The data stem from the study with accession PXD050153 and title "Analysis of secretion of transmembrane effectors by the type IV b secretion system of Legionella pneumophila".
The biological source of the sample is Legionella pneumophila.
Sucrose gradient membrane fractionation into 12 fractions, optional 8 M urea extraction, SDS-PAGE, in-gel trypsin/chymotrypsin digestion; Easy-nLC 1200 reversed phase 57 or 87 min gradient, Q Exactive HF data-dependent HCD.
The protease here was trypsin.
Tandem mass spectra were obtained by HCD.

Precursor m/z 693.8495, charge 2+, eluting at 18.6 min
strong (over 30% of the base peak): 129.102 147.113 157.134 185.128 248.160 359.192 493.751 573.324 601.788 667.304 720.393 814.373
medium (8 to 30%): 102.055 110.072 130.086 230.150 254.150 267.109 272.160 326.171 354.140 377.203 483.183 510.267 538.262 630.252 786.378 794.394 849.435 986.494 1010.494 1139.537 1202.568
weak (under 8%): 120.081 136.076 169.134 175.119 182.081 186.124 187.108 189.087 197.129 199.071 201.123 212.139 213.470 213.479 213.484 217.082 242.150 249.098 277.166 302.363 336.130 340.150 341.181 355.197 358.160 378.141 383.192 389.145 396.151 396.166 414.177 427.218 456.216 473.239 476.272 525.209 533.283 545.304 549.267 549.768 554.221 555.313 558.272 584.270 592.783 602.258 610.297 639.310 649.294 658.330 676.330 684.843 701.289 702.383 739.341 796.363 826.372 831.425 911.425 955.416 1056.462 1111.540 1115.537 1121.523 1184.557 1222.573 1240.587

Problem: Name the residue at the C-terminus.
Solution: Residue: lysine (K).

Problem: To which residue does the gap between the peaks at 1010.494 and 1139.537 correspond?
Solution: The gap comes to 129.043. The residue that fits is glutamate (E), residue mass 129.043.

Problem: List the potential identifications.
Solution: AISEHEFPVETK
Confidence in the match: almost certain, 99%

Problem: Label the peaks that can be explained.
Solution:
mz,ion
248.160,y2
157.134,a2
814.373,b7
573.324,y5
129.102,y1-H2O
147.113,y1
667.304,b6
185.128,b2
720.393,y6
493.751,y8^2
601.788,y10^2
359.192,y3-H2O
849.435,y7
1202.568,y10
986.494,y8
1139.537,b10
538.262,b5
110.072,imm(H)
377.203,y3
230.150,y2-H2O
130.086,y1-NH3
1010.494,b9
510.267,a5
483.183,internal SEHE
267.109,internal EH
272.160,b3
354.140,internal SEH
326.171,internal PVE
786.378,a7
102.055,imm(E)
254.150,b3-H2O
120.081,imm(F)
831.425,y7-H2O
684.843,parent-H2O^2
639.310,a6
414.177,internal HEF
1115.537,y9
217.082,internal SE
555.313,y5-H2O
456.216,b8^2
197.129,internal PV
383.192,b4-H2O
796.363,b7-H2O
658.330,y11^2
592.783,y10-H2O^2
911.425,b8
549.768,y9-H2O^2 M+1
427.218,internal PVET
249.098,internal EH-H2O
1222.573,b11-H2O
201.123,internal IS
473.239,internal EFPV
702.383,y6-H2O
336.130,internal SEH-H2O
549.267,y9-H2O^2
558.272,y9^2
199.071,internal SE-H2O
1111.540,a10
169.134,internal PV-CO
476.272,y4
396.166,internal HEF-H2O
1240.587,b11
1184.557,y10-H2O
649.294,b6-H2O
189.087,internal SE-CO
1121.523,b10-H2O
378.141,internal EHE-H2O
396.151,internal EHE

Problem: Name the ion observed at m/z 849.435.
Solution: m/z: 849.435 | Ion: y7 | Description: the last 7 residues (EFPVETK), charge 1+

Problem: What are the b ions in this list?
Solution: b2, b3, b5, b6, b7, b8, b9, b10 and b11.